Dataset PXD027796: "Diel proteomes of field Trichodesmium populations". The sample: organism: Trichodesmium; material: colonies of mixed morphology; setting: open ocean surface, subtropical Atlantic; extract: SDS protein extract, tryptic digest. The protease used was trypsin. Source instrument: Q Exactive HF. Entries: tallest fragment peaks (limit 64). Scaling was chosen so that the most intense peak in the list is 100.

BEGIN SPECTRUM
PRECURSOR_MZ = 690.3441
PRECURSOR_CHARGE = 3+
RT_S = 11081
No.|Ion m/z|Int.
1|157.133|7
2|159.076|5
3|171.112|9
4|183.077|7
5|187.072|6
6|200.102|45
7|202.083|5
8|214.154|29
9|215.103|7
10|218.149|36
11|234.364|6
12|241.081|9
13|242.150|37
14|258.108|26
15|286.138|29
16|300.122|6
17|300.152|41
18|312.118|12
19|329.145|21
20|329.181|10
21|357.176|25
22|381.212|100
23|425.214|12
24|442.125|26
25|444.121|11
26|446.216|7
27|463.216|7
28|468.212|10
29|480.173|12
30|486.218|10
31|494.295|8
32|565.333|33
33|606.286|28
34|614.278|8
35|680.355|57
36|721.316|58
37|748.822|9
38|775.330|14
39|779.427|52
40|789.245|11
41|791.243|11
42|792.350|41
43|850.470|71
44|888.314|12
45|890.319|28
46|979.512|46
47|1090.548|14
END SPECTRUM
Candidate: [Carbamidomethyl]-LASNYDAVAQEAVDAIYAK 0.90
Formula: C91H141N23O32
Monoisotopic mass: 2068.0113 Da
Precursor mass error: -0.4 ppm
Share of listed intensity explained: 82%
Backbone bonds with an ion: 14 of 18
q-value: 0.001
Measured neutral mass: 2068.010 Da
Peak identities: 159.076 = int. AS; 171.112 = b1; 187.072 = int. DA; 200.102 = int. AQ; 202.083 = int. SN; 214.154 = a2; 215.103 = int. VD; 218.149 = y2; 242.150 = b2; 258.108 = int. QE; 286.138 = int. DAV; 300.152 = int. EAV; 329.145 = int. AQE; 329.181 = b3; 357.176 = int. DAVA; 381.212 = y3; 425.214 = b4-H2O; 463.216 = int. DAIY; 480.173 = int. SNYD; 494.295 = y4; 565.333 = y5; 606.286 = b5; 680.355 = y6; 721.316 = b6; 775.330 = b7-NH3; 779.427 = y7; 792.350 = b7; 850.470 = y8; 979.512 = y9; 1090.548 = y10-NH3